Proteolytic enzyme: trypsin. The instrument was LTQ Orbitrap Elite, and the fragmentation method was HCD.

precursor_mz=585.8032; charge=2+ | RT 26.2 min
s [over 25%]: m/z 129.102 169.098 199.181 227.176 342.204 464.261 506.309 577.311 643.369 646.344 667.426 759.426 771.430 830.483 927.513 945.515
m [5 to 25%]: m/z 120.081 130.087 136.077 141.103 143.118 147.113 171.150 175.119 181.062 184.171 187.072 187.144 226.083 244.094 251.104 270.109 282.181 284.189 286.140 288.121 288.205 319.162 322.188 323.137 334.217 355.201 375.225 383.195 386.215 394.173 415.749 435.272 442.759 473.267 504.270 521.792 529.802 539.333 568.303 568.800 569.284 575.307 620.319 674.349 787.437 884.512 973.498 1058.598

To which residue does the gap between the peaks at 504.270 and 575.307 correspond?
The residue mass of alanine (A) is 71.037, which matches the gap of 71.037.

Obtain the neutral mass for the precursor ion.
1169.592 Da. Working: subtract the proton mass 1.00728 from the m/z, then multiply by 2.

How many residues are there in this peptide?
Residues: 11.

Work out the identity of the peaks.
147.113 y1 | 375.225 y3 | 504.270 y4 | 575.307 y5 | 646.344 y6 | 759.426 y7 | 927.513 y9 | 464.261 y9++ | 244.094 b2 | 129.102 y1-H2O | 130.087 y1-NH3 | 226.083 b2-H2O | 323.137 b3-H2O | 394.173 b4-H2O | 282.181 int(PAI)

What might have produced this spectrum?
ENPAIAAELDK (0.99)

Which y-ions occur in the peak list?
y1, y3, y4, y5, y6, y7 and y9.

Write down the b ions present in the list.
b2.

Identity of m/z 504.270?
Ion: y4. m/z: 504.270. Corresponds to the last 4 residues (ELDK), charge 1+.